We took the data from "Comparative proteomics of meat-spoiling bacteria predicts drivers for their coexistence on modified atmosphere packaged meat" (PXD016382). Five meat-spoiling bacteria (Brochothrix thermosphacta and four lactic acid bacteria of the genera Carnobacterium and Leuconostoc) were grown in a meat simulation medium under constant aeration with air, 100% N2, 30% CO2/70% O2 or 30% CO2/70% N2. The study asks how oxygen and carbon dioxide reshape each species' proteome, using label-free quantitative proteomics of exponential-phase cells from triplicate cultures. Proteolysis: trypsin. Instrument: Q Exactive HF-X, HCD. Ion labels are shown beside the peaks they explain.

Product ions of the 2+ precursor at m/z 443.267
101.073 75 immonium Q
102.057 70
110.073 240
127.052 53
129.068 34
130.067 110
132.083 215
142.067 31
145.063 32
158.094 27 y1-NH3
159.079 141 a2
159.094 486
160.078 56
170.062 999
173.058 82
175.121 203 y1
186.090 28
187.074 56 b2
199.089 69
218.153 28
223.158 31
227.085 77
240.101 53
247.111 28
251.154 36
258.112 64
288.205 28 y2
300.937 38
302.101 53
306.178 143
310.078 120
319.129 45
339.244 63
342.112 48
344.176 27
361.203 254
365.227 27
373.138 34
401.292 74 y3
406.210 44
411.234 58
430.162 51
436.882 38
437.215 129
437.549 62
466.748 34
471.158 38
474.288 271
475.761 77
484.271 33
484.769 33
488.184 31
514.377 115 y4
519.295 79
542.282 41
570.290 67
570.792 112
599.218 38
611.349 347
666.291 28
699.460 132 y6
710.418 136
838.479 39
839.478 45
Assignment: N[+0.9840]AGQIILR
Est. probability: 80%